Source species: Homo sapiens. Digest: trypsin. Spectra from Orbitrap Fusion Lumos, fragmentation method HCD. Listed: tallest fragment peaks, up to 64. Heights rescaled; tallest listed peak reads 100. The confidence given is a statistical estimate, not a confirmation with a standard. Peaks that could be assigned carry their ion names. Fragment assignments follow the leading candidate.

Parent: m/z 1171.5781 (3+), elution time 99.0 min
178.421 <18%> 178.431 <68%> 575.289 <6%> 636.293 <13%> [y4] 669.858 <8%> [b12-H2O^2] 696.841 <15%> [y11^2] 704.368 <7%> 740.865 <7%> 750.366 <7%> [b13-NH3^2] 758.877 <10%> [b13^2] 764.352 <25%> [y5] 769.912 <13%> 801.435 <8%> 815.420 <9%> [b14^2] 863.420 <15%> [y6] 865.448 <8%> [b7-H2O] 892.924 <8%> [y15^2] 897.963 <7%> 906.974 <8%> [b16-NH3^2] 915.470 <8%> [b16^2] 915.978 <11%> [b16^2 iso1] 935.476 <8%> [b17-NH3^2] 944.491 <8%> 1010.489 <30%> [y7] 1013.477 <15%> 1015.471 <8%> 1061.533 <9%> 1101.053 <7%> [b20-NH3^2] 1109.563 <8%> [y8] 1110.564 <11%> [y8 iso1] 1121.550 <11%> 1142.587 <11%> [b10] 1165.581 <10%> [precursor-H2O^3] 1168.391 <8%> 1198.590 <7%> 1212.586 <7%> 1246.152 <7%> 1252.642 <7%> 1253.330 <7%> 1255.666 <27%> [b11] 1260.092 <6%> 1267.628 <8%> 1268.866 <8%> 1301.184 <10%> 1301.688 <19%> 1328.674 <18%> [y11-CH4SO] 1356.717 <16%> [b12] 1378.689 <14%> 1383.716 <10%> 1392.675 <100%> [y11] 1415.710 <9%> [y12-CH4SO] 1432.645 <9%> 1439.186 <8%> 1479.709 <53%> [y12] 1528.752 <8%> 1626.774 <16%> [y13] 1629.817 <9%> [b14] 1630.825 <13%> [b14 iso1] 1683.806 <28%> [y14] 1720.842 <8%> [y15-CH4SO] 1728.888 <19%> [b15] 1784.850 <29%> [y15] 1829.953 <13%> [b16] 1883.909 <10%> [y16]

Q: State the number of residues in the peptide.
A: Residues: 30.

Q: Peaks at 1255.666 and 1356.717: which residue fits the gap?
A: Observed 101.051, residue mass 101.048, matched to threonine (T).

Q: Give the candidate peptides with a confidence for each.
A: EQLNLRESATITC[+57.0215]LVTGFSPADVFVQWM[+15.9949]QR
Assignment confidence: almost certain, 98%

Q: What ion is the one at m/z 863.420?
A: m/z 863.420 is identified as y6, representing the last 6 residues (VQWMQR), charge 1+.

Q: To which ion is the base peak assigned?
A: The signal at m/z 1392.675 is annotated y11: the last 11 residues (PADVFVQWMQR), charge 1+.

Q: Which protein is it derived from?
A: Immunoglobulin heavy constant mu (IGHM, P01871), residues 339 to 368 (shared; other genes: 1).